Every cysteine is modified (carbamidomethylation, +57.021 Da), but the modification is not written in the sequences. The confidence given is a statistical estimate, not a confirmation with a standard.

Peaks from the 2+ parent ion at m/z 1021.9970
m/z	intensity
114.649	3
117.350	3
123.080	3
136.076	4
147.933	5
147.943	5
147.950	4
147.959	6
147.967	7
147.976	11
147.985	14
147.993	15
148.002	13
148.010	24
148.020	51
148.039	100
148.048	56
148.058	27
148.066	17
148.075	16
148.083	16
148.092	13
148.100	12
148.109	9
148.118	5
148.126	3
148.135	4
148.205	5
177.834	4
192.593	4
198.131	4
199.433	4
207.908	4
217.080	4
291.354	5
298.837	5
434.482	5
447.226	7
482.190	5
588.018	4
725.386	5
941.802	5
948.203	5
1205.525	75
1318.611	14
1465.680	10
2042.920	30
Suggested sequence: ISYLTFLPSADEIYDCK[+8.0142]
Estimated confidence: 50%
Other possibilities: anything else, probability 50%
Observed mass: 2041.979 Da
Peak assignments: 136.076: imm. Y | 725.386: b6 | 1205.525: y10 | 1318.611: y11 | 1465.680: y12

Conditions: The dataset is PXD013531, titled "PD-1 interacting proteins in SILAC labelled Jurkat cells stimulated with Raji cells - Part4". Sampled organism(s): Homo sapiens. Protease: trypsin. MS/MS acquired on Orbitrap Fusion Lumos. Multiply charged fragments may be listed at their singly charged m/z, since the data were charge-deconvoluted.